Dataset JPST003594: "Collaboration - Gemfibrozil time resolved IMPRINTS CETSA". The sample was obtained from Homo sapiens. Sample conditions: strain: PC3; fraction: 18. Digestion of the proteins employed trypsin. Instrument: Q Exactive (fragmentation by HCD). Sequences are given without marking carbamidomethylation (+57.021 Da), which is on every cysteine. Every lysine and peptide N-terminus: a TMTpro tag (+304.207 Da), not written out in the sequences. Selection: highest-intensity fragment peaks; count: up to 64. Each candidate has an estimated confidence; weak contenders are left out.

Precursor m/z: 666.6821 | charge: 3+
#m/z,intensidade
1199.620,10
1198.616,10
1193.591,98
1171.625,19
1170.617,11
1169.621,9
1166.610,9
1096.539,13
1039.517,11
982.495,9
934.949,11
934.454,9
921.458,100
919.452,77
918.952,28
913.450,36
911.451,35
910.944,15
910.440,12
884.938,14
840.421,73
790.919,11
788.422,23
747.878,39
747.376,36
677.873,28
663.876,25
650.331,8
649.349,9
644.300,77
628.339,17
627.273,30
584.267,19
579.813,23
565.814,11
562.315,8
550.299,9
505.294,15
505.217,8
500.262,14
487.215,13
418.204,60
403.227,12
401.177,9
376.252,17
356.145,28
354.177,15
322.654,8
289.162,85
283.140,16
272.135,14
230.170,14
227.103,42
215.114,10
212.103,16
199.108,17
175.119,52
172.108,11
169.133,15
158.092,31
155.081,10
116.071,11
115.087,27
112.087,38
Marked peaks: y1 at 175.12; y3 at 289.16; y4 at 418.20; y6 at 644.30; y6^2 at 322.65; y8 at 840.42; y9 at 911.45; y10 at 982.50; y11 at 1039.52; y12 at 1096.54; y13 at 1193.59; y16^2 at 747.38; b1 at 376.25; b2 at 505.29; b3 at 562.32; b4 at 649.35; b5^2 at 403.23; b10^2 at 579.81; b11^2 at 628.34; b12^2 at 677.87; b14^2 at 790.92; y1-NH3 at 158.09; y2-NH3 at 215.11; y3-NH3 at 272.14; y4-NH3 at 401.18; y6-NH3 at 627.27; b5-NH3 at 788.42; b8-NH3^2 at 500.26; internal PG at 155.08; internal PE-CO at 199.11; internal PGG at 212.10; internal PE at 227.10; internal PGGA at 283.14; internal PGGAA at 354.18; internal PEE at 356.15; imm. R-NH3 at 112.09; y16^2+i at 747.88
Match: AEGSRPGGAAPVPEEGGR
Match probability: 99%
Molecular formula: C77[13C]7H137N25[15N]2O29
Calculated mass: 1997.0251 Da
Share of listed intensity explained: 66%
Cleavages seen: 15 of 17
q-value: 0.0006
Protein: Ras-related protein Rab-34, isoform NARR (RAB34, P0DI83)
Position in protein: 155-172
Taxon: Homo sapiens
Order not shown by the fragments: P13-E14